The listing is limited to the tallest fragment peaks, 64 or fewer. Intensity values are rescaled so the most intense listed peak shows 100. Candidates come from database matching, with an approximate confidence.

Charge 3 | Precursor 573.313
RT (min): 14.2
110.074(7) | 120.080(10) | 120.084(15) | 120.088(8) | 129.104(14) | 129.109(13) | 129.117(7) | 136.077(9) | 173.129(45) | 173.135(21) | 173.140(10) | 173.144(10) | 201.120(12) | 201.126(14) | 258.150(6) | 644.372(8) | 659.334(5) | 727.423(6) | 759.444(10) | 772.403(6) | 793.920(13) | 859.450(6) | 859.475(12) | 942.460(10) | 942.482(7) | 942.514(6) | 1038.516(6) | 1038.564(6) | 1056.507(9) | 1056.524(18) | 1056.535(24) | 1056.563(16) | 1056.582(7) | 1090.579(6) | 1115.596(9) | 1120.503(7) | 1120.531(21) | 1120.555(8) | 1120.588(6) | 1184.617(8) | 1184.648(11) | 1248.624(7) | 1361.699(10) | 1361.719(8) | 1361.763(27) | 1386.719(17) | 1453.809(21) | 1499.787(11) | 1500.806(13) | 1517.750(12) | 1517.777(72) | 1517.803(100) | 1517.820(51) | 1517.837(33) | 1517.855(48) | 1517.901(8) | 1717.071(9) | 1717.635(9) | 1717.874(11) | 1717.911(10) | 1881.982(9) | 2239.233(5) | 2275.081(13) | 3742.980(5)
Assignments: 173.129 is a2, 201.126 is b2, 258.150 is b3, 644.372 is y6, 793.920 is b15^2, 859.475 is b8, 1056.535 is y10-CH4SO, 1056.563 is b10-H2O, 1120.531 is y10, 1248.624 is y11, 1361.719 is y12, 1453.809 is y14-CH4SO, 1499.787 is y14-H2O, 1500.806 is y14-NH3, 1517.803 is y14
Proposed peptide: SIGVLKNM(ox)SQRIGGEL - very high
PTMs: oxidation on M8
Explained intensity: 33%
Protein match: Syntaxin-6 (STX6, O43752)
Measured neutral mass: 1716.917 Da
Residues whose order the peaks leave open: S1-I2, N7-M8, S9-Q10, R11-E15

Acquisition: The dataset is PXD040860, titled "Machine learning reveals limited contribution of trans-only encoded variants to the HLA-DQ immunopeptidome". Derived from Homo sapiens. Sample conditions: run type: fraction series; strain: IHW09072; material: HLA-homozygous B lymphoblastoid cells; medium: RPMI with 15% fetal bovine serum and sodium pyruvate; extract: HLA-DQ-bound peptides (SPVL3 antibody affinity eluate); fraction: RP-HPLC fraction 23. No protease digestion was performed before the peptides were measured. Mass spectrometer: TripleTOF 5600.